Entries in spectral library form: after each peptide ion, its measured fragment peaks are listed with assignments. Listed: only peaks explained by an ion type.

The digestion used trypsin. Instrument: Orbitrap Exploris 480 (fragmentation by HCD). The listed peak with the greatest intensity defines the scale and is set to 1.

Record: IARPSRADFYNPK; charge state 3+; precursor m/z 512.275
mz=101.108; abundance=0.022; ion=K immonium
mz=120.082; abundance=0.030; ion=F immonium
mz=129.102; abundance=0.315; ion=y_1-H2O
mz=130.086; abundance=0.071; ion=y_1-NH3
mz=136.076; abundance=0.190; ion=Y immonium
mz=147.113; abundance=0.110; ion=y_1
mz=226.155; abundance=0.134; ion=y_2-H2O
mz=244.165; abundance=0.305; ion=y_2
mz=341.227; abundance=0.040; ion=b_3
mz=434.243; abundance=0.327; ion=b_8++
mz=506.600; abundance=0.154; ion=precursor-NH3+++
mz=507.777; abundance=0.101; ion=b_9++
mz=589.310; abundance=0.249; ion=b_10++
mz=637.821; abundance=0.042; ion=b_11-NH3++
mz=646.330; abundance=1.000; ion=b_11++
mz=667.331; abundance=0.028; ion=y_11-NH3++
mz=668.339; abundance=0.072; ion=y_5
mz=702.855; abundance=0.128; ion=y_12-NH3++
mz=703.361; abundance=0.138; ion=y_12-NH3++ 13C
mz=703.863; abundance=0.230; ion=y_12-NH3++ 13C2
mz=850.448; abundance=0.024; ion=b_8-NH3
Probability: 99%

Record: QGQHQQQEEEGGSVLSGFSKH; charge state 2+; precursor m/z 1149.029
mz=110.071; abundance=0.238; ion=H immonium
mz=156.076; abundance=1.000; ion=y_1
mz=216.134; abundance=0.313; ion=int(SK)
mz=284.171; abundance=0.159; ion=y_2
mz=371.203; abundance=0.279; ion=y_3
mz=434.176; abundance=0.192; ion=b_4-NH3
mz=451.204; abundance=0.197; ion=b_4
mz=518.271; abundance=0.105; ion=y_4
mz=562.235; abundance=0.305; ion=b_5-NH3
mz=575.292; abundance=0.268; ion=y_5
mz=579.263; abundance=0.209; ion=b_5
mz=662.323; abundance=0.512; ion=y_6
mz=690.294; abundance=0.251; ion=b_6-NH3
mz=707.321; abundance=0.142; ion=b_6
mz=775.408; abundance=0.349; ion=y_7
mz=835.378; abundance=0.090; ion=b_7
mz=874.474; abundance=0.101; ion=y_8
mz=947.395; abundance=0.214; ion=b_8-NH3
mz=964.421; abundance=0.104; ion=b_8
mz=992.460; abundance=0.295; ion=y_18++
mz=1018.523; abundance=0.104; ion=y_10
mz=1047.983; abundance=0.102; ion=y_19-NH3++
mz=1057.531; abundance=0.166; ion=y_11-H2O
mz=1062.498; abundance=0.159; ion=b_20-H2O++
mz=1062.989; abundance=0.233; ion=b_20-NH3++
mz=1075.550; abundance=0.354; ion=y_11
mz=1204.586; abundance=0.193; ion=y_12
mz=1222.498; abundance=0.108; ion=b_10
mz=1333.637; abundance=0.169; ion=y_13
mz=1406.564; abundance=0.100; ion=b_13-NH3
mz=1462.685; abundance=0.158; ion=y_14
mz=1505.624; abundance=0.182; ion=b_14-NH3
mz=1590.731; abundance=0.120; ion=y_15
mz=1618.713; abundance=0.260; ion=b_15-NH3
mz=1635.741; abundance=0.093; ion=b_15
mz=1636.739; abundance=0.102; ion=b_15 13C
mz=1705.746; abundance=0.087; ion=b_16-NH3
mz=1718.802; abundance=0.157; ion=y_16
mz=1846.851; abundance=0.107; ion=y_17
mz=1847.854; abundance=0.135; ion=y_17 13C
mz=1909.829; abundance=0.097; ion=b_18-NH3
Probability: 99%